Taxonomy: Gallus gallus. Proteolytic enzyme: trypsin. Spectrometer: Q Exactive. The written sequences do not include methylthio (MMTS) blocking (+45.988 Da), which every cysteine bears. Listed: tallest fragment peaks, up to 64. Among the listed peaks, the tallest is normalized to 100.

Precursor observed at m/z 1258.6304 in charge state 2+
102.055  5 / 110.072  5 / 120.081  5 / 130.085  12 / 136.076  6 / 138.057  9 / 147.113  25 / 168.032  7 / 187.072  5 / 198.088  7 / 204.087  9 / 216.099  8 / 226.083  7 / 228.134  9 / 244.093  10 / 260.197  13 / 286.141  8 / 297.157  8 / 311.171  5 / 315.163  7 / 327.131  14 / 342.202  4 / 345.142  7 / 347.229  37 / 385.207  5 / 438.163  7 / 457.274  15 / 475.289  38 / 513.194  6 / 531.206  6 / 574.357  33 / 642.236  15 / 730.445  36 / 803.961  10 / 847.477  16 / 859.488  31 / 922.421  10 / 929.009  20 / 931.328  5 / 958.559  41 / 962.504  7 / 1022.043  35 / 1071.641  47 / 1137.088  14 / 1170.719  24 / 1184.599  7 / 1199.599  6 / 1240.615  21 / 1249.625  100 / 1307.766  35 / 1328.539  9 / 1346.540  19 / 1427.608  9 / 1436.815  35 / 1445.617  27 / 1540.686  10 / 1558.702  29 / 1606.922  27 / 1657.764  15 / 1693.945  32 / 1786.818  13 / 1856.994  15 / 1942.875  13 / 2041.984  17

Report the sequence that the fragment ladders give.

In neutral form, the 2+ precursor at m/z 1258.6304 has a mass of 2515.246 Da.

The y ladder begins at 19.018 (water plus a proton) and is read from the C-terminus:
y1 147.113: +128.095 = K
y2 260.197: +113.084 = L/I
y3 347.229: +87.032 = S
y4 475.289: +128.060 = Q
y5 574.357: +99.068 = V
y? 730.445: +156.088 = a gap that may be R, or G + V (this step gives no order)
y? 859.488: +129.043 = E
y? 958.559: +99.071 = V
y? 1071.641: +113.082 = L/I
y? 1170.719: +99.078 = V
y? 1307.766: +137.047 = H
y? 1436.815: +129.049 = E
y? 1606.922: +170.107 = a gap that may be A + V, or G + L/I (this step gives no order)
y? 1693.945: +87.023 = S
y? 1856.994: +163.049 = Y
What remains between the final y ion and the whole peptide (MH+)? 659.26 = residues not identified by this step

From the N-terminus, the b series, with one proton (1.007) as its origin:
b2 244.093: +243.086 = a gap that may be D + Q, or E + N, or G + W (this step gives no order)
b3 345.142: +101.049 = T
b? 531.206: +186.064 = a gap that may be W, or A + D, or E + G (this step gives no order)
b? 1346.540: +815.334 = residues not identified by this step
b? 1445.617: +99.077 = V
b? 1558.702: +113.085 = L/I
b? 1657.764: +99.062 = V
b? 1786.818: +129.054 = E
b? 2041.984: +255.166 = a gap that may be R + V (this step gives no order)

b 531.206 plus y 1856.994 differs from the neutral mass plus two protons by 129.06 = E

Combined: [243.086 Da]T[186.064 Da]EYS[170.107 Da]EHVLVE[156.088 Da]VQSLK. These steps give only the mass of each gap. Leu and Ile weigh the same, so both are written L.

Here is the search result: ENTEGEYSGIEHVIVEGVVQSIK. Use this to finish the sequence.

The gap of 243.086 is EN, calculated 243.086.
The gap of 186.064 is EG, calculated 186.064.
The gap of 170.107 is GI, calculated 170.106.
The gap of 156.088 is GV, calculated 156.090.
Its calculated mass is 2515.244 Da, and the precursor gives 2515.246.

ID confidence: 99%
Fragment matches: 102.055: a1, 110.072: imm(H), 130.085: y1-17, 136.076: imm(Y), 147.113: y1, 187.072: internal EG, 216.099: a2, 226.083: b2-18, 228.134: internal VQ, 244.093: b2, 260.197: y2, 286.141: internal VEG, 297.157: internal VQS-18, 315.163: internal VQS, 327.131: b3-18, 342.202: internal IVE, 345.142: b3, 347.229: y3, 385.207: internal VEGV, 457.274: y4-18, 475.289: y4, 513.194: b5-18, 531.206: b5, 574.357: y5, 642.236: b6-18, 730.445: y7, 803.961: y15^2+, 847.477: y16^2+, 859.488: y8, 922.421: b17^2+, 929.009: y17^2+, 958.559: y9, 1022.043: y19^2+, 1071.641: y10, 1137.088: y21^2+, 1170.719: y11, 1249.625: p-18^2+, 1307.766: y12, 1328.539: b12-18, 1346.540: b12, 1427.608: b13-18, 1436.815: y13, 1445.617: b13, 1540.686: b14-18, 1558.702: b14, 1606.922: y15, 1657.764: b15, 1693.945: y16, 1786.818: b16, 1856.994: y17, 2041.984: b19